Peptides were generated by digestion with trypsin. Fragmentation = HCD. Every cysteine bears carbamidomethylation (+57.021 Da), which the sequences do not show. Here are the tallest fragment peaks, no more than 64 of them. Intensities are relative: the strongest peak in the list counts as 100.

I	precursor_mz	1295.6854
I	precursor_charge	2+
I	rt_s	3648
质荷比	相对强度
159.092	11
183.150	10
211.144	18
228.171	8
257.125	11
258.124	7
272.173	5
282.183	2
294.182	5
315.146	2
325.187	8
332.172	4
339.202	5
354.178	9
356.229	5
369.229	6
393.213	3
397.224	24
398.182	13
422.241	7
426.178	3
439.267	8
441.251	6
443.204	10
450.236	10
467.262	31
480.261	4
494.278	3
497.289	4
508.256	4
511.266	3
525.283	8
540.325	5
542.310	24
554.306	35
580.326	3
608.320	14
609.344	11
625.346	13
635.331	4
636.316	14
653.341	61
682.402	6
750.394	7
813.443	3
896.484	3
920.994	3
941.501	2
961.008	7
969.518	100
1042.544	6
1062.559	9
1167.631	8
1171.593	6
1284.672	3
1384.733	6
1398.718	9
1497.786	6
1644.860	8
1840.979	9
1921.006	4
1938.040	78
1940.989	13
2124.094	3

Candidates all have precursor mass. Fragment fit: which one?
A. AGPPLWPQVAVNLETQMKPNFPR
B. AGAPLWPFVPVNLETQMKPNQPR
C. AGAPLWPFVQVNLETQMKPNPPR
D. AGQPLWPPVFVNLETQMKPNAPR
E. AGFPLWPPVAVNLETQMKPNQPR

The answer is D, AGQPLWPPVFVNLETQMKPNAPR.

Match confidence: confident, 99%
Annotated peaks: 272.17 (y(2)); 554.31 (y(5)); 682.40 (y(6)); 813.44 (y(7)); 941.50 (y(8)); 1042.54 (y(9)); 1171.59 (y(10)); 1284.67 (y(11)); 1398.72 (y(12)); 1497.79 (y(13)); 1644.86 (y(14)); 1840.98 (y(16)); 920.99 (y(16)++); 1938.04 (y(17)); 969.52 (y(17)++); 2124.09 (y(18)); 1062.56 (y(18)++); 1167.63 (y(20)++); 257.13 (b(3)); 354.18 (b(4)); 467.26 (b(5)); 653.34 (b(6)); 750.39 (b(7)); 1921.01 (y(17)-NH3); 961.01 (y(17)-NH3++); 450.24 (b(5)-NH3); 635.33 (b(6)-H2O); 636.32 (b(6)-NH3); 439.27 (a(5)); 625.35 (a(6)); 183.15 (int. PL-CO); 211.14 (int. PL); 294.18 (int. PPV); 339.20 (int. QPL); 397.22 (int. PLW); 441.25 (int. PPVF); 480.26 (int. WPPV); 494.28 (int. PLWP); 525.28 (int. QPLW); 159.09 (immonium W)